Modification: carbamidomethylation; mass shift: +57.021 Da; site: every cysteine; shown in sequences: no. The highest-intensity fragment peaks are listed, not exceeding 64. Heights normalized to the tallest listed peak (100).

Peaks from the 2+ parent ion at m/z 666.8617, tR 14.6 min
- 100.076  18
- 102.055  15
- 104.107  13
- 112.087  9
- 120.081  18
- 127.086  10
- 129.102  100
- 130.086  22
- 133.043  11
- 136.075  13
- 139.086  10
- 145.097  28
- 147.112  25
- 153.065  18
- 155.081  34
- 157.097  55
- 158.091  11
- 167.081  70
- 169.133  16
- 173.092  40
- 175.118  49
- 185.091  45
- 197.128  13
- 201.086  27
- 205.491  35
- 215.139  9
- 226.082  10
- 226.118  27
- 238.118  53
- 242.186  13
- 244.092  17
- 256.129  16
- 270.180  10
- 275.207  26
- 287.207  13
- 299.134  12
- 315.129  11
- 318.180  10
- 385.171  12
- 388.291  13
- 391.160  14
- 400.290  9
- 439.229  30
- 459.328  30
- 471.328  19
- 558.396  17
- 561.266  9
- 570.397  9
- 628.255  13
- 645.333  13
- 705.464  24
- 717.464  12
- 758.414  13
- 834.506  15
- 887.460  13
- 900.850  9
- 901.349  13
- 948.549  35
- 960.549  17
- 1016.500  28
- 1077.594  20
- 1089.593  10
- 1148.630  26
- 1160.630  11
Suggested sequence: TAAENEFVT[Dehydrated]LKK (fairly confident)
PTMs: dehydration on T9 | Molecular formula: C60H97N15O19 | Monoisotopic mass: 1331.7085 Da | Observed mass: 1331.709 Da | Order taken from the database: T1-A2, N5-E6
Ion assignments:
102.055,imm E
120.081,imm F
129.102,y1-H2O
130.086,y1-NH3
145.097,a2
147.112,y1
155.081,b2-H2O
173.092,b2
226.118,b3-H2O
275.207,y2
315.129,int AEN
388.291,y3
391.160,int NEF
471.328,y4
570.397,y5
717.464,y6
960.549,y8
1089.593,y9
1160.630,y10

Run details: Taxon: Mus musculus. Conditions of this sample: treatment: anti-MCCA antibody pull-down. Proteolysis was carried out with trypsin. The instrument in this experiment was Q Exactive; ions were fragmented by HCD.